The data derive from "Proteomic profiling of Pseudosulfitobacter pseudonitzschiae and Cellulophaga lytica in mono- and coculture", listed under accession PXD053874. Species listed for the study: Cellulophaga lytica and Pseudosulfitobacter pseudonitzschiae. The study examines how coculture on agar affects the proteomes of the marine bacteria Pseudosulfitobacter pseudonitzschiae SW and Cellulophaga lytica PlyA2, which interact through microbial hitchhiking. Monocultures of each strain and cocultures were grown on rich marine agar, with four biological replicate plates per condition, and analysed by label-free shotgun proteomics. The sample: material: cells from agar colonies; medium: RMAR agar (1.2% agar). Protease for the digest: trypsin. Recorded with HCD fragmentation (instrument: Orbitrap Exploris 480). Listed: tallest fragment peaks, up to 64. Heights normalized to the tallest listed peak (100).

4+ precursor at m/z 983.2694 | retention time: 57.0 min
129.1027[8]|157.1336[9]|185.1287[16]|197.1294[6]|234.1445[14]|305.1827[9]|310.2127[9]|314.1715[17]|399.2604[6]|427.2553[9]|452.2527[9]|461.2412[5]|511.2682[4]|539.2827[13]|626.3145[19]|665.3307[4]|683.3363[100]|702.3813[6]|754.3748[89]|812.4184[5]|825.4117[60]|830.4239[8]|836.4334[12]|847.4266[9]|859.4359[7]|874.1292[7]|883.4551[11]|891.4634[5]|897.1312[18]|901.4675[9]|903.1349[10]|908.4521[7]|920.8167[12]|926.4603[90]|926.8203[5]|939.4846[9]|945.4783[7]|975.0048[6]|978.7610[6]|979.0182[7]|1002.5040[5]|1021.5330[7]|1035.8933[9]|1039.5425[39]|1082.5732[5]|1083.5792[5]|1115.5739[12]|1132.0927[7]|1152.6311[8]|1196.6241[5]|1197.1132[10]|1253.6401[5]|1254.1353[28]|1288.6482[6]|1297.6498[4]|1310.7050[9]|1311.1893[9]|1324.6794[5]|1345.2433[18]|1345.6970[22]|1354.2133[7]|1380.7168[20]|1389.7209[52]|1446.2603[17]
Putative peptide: IAEIFQNEGIKTYADLAAKSVEDLSAILTAAGSSFASK (confident, 99%)
PTMs: none
Monoisotopic mass: 3929.0310 Da
Precursor mass error: +4.5 ppm
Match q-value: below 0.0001
Protein match: Small ribosomal subunit protein uS2 (rpsB, F0RC28)
Organism: Cellulophaga lytica
Precursor neutral mass: 3929.048 Da
Peak annotations: 234.14 = y2; 305.18 = y3; 452.25 = y4; 539.28 = y5; 626.31 = y6; 683.34 = y7; 754.37 = y8; 825.41 = y9; 926.46 = y10; 1039.54 = y11; 1152.63 = y12; 1310.71 = y14; 185.13 = b2; 314.17 = b3; 427.26 = b4; 702.38 = b6; 945.48 = b8; 1002.50 = b9; 1115.57 = b10; 847.43 = b15++; 939.48 = b17++; 975.00 = b18++; 1082.57 = b20++; 1132.09 = b21++; 1196.62 = b22++; 1254.14 = b23++; 836.43 = b23+++; 874.13 = b24+++; 1354.21 = b25++; 903.13 = b25+++; 1389.72 = b26++; 926.82 = b26+++; 1446.26 = b27++; 1035.89 = b29+++; 129.10 = y1-H2O; 665.33 = y7-H2O; 908.45 = y10-H2O; 1021.53 = y11-H2O; 511.27 = y11-H2O++; 1345.70 = b25-NH3++; 1380.72 = b26-H2O++; 157.13 = a2; 399.26 = a4; 978.76 = precursor-H2O++++; 979.02 = precursor-NH3++++; 461.24 = int. AEIF